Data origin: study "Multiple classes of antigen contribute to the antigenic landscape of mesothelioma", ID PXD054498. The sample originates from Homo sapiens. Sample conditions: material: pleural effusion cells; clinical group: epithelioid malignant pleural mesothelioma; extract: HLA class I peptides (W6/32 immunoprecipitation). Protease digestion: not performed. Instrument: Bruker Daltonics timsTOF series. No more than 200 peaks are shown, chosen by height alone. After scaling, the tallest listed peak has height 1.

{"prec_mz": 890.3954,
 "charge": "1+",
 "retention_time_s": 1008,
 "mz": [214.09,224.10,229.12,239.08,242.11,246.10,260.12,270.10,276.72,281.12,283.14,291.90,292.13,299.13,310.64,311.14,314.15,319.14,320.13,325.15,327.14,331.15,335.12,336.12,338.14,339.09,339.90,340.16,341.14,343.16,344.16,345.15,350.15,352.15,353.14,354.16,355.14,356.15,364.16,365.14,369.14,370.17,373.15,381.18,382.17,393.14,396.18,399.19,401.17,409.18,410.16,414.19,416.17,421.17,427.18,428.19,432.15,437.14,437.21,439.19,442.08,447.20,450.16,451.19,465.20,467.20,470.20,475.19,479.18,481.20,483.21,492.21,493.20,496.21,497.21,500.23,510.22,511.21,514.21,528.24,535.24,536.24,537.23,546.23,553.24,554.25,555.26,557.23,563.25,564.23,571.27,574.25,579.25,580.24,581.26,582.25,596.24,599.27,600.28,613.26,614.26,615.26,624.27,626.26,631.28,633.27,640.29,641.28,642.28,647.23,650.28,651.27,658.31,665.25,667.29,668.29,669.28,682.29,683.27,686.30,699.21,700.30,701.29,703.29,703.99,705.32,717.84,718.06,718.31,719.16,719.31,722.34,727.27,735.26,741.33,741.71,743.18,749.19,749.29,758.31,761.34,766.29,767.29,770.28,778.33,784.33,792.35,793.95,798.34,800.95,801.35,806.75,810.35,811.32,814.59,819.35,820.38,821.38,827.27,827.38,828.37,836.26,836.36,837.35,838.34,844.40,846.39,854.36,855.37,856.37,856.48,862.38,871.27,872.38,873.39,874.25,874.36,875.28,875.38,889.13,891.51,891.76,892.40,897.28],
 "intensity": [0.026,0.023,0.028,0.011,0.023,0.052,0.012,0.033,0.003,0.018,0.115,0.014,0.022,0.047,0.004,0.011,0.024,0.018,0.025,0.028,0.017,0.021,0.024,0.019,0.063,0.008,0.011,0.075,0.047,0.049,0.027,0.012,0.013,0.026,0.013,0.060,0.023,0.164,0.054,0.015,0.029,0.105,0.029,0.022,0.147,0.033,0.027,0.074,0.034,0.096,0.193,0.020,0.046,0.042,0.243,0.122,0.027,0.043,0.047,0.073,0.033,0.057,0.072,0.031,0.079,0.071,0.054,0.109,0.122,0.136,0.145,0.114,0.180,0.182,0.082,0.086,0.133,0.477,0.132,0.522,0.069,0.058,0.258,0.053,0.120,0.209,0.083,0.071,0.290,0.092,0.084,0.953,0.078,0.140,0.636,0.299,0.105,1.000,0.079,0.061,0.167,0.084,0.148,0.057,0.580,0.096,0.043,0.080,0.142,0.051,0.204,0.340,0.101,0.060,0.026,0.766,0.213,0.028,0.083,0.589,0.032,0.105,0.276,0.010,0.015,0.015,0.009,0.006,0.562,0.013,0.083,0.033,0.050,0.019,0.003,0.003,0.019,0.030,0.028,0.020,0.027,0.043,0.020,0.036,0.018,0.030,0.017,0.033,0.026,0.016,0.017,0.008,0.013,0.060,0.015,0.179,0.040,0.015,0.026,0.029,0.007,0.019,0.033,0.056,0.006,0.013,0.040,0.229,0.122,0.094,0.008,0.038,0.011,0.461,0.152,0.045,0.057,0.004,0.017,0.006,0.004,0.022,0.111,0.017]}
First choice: ATSGPNASW [very strong, 99%]
Modified residues: none
Calculated monoisotopic mass: 889.3930 Da
Intensity explained: 51%
Bond coverage: 8 of 8
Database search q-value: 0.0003
Protein: KiSS-1 receptor (KISS1R, Q969F8)
Assigned peaks: 599.27 (b7), 574.25 (y5), 668.29 (b8-H2O), 581.26 (b7-H2O), 686.30 (b8), 631.28 (y6), 718.31 (y7), 528.24 (b6), 511.21 (b6-NH3), 872.38 (p-H2O), 582.25 (b7-NH3), 669.28 (b8-NH3), 819.35 (y8), 614.26 (y6-NH3), 356.15 (SGPN internal), 873.39 (p-H2O iso1), 510.22 (b6-H2O), 283.14 (PNA internal), 370.17 (PNAS internal), 700.30 (y7-H2O), 658.31 (a8), 571.27 (a7), 615.26 (y6-NH3 iso1), 719.31 (y7 iso1), 600.28 (b7 iso1), 340.16 (GPNA internal), 557.23 (y5-NH3), 613.26 (y6-H2O), 246.10 (TSG internal), 343.16 (TSGP internal), 299.13 (b4-H2O), 396.18 (b5-H2O), 242.11 (SGP internal), 224.10 (SGP-H2O internal), 292.13 (y2), 414.19 (b5), 801.35 (y8-H2O), 345.15 (y3-H2O), 260.12 (b3)